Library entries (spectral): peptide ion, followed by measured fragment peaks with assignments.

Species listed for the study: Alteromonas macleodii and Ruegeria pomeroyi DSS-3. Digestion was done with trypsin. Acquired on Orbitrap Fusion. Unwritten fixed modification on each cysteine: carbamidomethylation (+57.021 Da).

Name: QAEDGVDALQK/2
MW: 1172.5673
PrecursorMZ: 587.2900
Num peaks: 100
154.097 365
155.081 999
157.133 214 int AL-CO
172.108 526 a2
173.055 77 int DG
173.092 86 int AE-CO
175.119 281
181.061 78
182.092 471 b2-H2O
183.076 720 b2-NH3
185.128 235 int AL
187.071 112 int DA
199.071 125
199.107 90
200.103 336 b2
201.087 107 int AE
215.140 96
217.082 108 int ED-CO
226.118 118
227.066 175 int ED-H2O
234.145 97
239.150 163
240.134 242
242.150 186 int LQ
244.129 69
245.076 231 int ED
256.092 88
257.161 478 y2-H2O
258.144 861 y2-NH3
272.124 154 int DGV
275.171 622 y2
283.141 63
284.088 268 int EDG-H2O
284.124 149
286.139 78 int VDA
288.202 114
290.147 78
300.155 184 int DAL
302.098 203 int EDG
311.134 262 b3-H2O
312.117 313 b3-NH3
315.167 86
329.146 132 b3
337.150 412
343.161 130 int GVDA
353.219 88
355.161 267
363.129 81
383.153 78
386.204 63
387.152 108 int DGVD
388.255 428 y3
409.134 97
426.160 374 b4-H2O
427.145 165 b4-NH3
442.266 71 y4-NH3
456.245 122
458.187 151
459.292 660 y4
466.156 104
473.235 124
483.182 114 b5-H2O
484.167 280 b5-NH3
498.183 166
500.281 73
519.219 70
537.226 138
544.274 115
555.243 79
557.294 123 y5-NH3
569.211 124
569.773 145
574.319 983 y5
578.285 876 precursor-H2O(2+)
579.268 175
582.250 135 b6-H2O
583.234 87 b6-NH3
607.811 152
608.304 77
651.350 110
655.302 74
673.304 72
673.406 160
697.278 591 b7-H2O
713.383 73 y7-NH3
720.850 104
721.364 94
730.409 760 y7
768.313 623 b8-H2O
827.427 69 y8-H2O
828.419 87
845.436 546 y8
859.418 110
860.409 102
881.399 279 b9-H2O
956.468 166 y9-H2O
974.479 349 y9
988.465 99
1009.450 105 b10-H2O
1045.514 179 y10
Probability: 99%

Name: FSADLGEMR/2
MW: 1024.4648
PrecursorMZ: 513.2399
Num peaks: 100
157.134 109
158.092 121 y1-NH3
159.076 107 int SA
159.092 70
162.091 321
171.113 30 int LG
174.070 40
175.119 389 y1
183.149 44
185.129 30
185.165 77
186.087 20
187.071 73 int AD
189.102 61
197.128 26
199.108 25
201.123 79 int DL-CO
207.113 784 a2
211.144 24
213.160 19
215.139 28
217.097 490 b2-H2O
226.118 21
227.102 33
229.119 36 int DL
235.106 319 b2
236.629 53
246.156 146
246.181 28
251.103 71
253.093 47
257.124 21
274.103 181 int SAD
286.143 23
288.134 128 b3-H2O
289.133 169 y2-NH3
300.155 72 int ADL
306.159 536 y2
317.193 35
318.111 22 int GEM
322.187 39
348.163 19
359.194 21
364.700 25
366.178 26
375.201 32
387.187 30 y7-H2O(2+)
394.102 54
400.162 22
403.159 24 b4-H2O
414.212 20
415.179 26 int DLGE
421.172 83 b4
431.239 59
435.203 54 y3
455.226 28
457.186 38
472.251 193
475.197 66 y4-NH3
478.733 44
492.224 603 y4
496.252 37
502.273 84
506.263 20
529.275 30
530.271 32
535.272 33
545.342 27
573.309 134
577.313 24
578.799 19
588.282 43 y5-NH3
597.300 25
605.307 999 y5
615.308 32
625.294 56
643.303 63
674.385 22
686.385 33
702.324 20 y6-H2O
703.309 44 y6-NH3
710.386 28
720.333 527
728.395 58
734.366 29
738.378 54
756.389 100
773.351 22
774.348 26 y7-NH3
783.444 34
786.448 19
791.371 808 y7
794.415 39
830.478 24
860.393 74 y8-H2O
878.403 737 y8
888.387 55
922.475 38
938.528 33
966.521 29
Probability: 99%

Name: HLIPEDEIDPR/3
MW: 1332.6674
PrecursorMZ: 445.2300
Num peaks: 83
158.092 33 y1-NH3
159.076 11
159.113 14
167.055 17
171.076 17
171.149 25
173.128 20
175.119 219 y1
177.102 11
178.134 13
181.061 13
183.112 11
185.056 13
185.165 23
187.144 15
189.087 27
191.118 176
197.128 24
199.071 23
199.108 19 int PE-CO
201.123 20 int ID-CO
205.097 31
217.082 38
219.112 52
223.155 72 a2
225.098 12
227.102 24 int PE
228.133 17
229.116 14 int ID
244.092 17
245.077 33 int ED
246.156 26
249.159 17
251.150 241 b2
254.161 27 y2-H2O
255.145 54 y2-NH3
260.197 50
272.171 999 y2
276.133 17
288.202 14
294.145 12
312.155 23
315.129 20
324.120 11 int PED-H2O
329.191 12
342.129 46 int PED
343.165 12
345.224 82
346.223 284 b3-H2O
359.028 87
364.234 286 b3
371.202 11
386.203 19
387.199 28 y3
414.197 26
416.287 19
442.284 22
453.162 12
460.251 83
461.248 20
471.172 12 int PEDE
487.324 60
500.283 25 y4
541.350 15
559.318 59
590.331 21 b5
602.349 55
612.389 13
613.381 11
614.345 11
629.323 21 y5
647.350 18
672.401 19
673.388 150
683.421 18
692.374 46
705.357 27 b6
721.312 14
740.439 25
744.354 17 y6
759.439 21
820.453 12
834.400 19 b7
Probability: 99%

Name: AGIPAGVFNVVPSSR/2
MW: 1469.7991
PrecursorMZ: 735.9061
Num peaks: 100
155.081 12
158.092 14 y1-NH3
167.081 14 int PS-H2O
169.097 275 int PA
175.119 92 y1
185.092 13 int PS
186.124 17 int NV-CO
197.128 18 int VP
200.103 12
200.138 13
211.143 13 int IP
214.118 14 int NV
214.154 24 a3
226.118 472 int PAG
228.134 23 int AGV
240.098 14
240.134 13
242.149 56 b3
243.146 40
245.125 19 y2-NH3
254.149 12
262.118 55 int FN
262.150 29 y2
268.165 17 int GIP
297.119 17
297.155 71
297.191 490
304.166 12 int GVF
311.207 29 a4
313.186 15 int NVV
316.166 13
325.186 417 int PAGV
332.157 12 y3-NH3
339.202 31 b4
349.183 38 y3
354.177 37
361.186 65 int VFN
373.187 19
382.245 26 a5
386.203 22
394.208 30
396.223 18
410.239 18 b5
422.200 14
425.251 31
428.225 31 y4-H2O
429.209 134 y4-NH3
439.270 27
444.263 75
446.235 986 y4
453.245 82 y8(2+)
460.255 27 int VFNV
467.260 29 b6
472.257 116 int PAGVF
500.248 16
517.277 23
528.280 22 y5-NH3
538.336 55 a7
541.276 63
543.296 12
545.303 523 y5
558.306 12
566.329 26 b7
569.269 98
571.300 15
586.297 83 int PAGVFN
599.320 13
600.313 14
606.330 24 y12-H2O(2+)
615.334 434 y12(2+)
640.345 36
644.371 245 y6
657.372 38
668.339 51
671.874 13 y13(2+)
672.383 15
685.365 137
741.389 27 y7-NH3
756.448 12
758.414 439 y7
767.409 29
784.433 69
874.454 12
887.470 16 y8-H2O
888.460 26 y8-NH3
905.482 999 y8
916.447 22
925.479 17
926.494 26
1004.550 141 y9
1039.500 16
1040.507 22
1044.547 16 y10-NH3
1061.572 516 y10
1132.610 293 y11
1142.594 19
1210.605 15
1211.633 23
1212.640 24 y12-NH3
1229.662 609 y12
Probability: 99%